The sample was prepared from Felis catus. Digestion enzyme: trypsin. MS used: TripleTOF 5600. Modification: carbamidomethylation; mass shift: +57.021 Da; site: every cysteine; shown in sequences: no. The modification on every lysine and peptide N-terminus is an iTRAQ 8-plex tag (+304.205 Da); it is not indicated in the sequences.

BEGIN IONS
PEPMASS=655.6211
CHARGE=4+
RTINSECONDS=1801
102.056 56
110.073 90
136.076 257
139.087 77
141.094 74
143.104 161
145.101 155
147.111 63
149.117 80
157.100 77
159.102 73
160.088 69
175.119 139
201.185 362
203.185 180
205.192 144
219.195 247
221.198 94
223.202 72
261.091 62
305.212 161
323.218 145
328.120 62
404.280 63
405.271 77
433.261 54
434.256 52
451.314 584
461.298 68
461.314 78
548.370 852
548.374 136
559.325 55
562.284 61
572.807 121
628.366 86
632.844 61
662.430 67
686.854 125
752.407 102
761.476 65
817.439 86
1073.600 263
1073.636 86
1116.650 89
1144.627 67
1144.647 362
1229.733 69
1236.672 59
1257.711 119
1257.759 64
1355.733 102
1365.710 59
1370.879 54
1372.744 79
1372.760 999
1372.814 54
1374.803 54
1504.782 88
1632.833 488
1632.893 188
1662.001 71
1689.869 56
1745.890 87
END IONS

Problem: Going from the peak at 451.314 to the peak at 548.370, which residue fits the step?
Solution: Taking the difference yields 97.056, in agreement with proline (P), residue mass 97.053.

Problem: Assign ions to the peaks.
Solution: y2 = 548.370, y1 = 451.314, b11 = 1632.833, b7 = 1144.647, b6 = 1073.600, cleaved tag = 305.212, b8 = 1257.711, b9-NH3 = 1355.733, b10++ = 752.407, b12 = 1745.890, b9 = 1372.744, b1 = 461.314, y8-H2O = 1229.733, y4 = 761.476, imm(E) = 102.056

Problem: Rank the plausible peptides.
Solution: RLQEQNAIDMEIIVNPK
How sure: secure
Next best: nothing close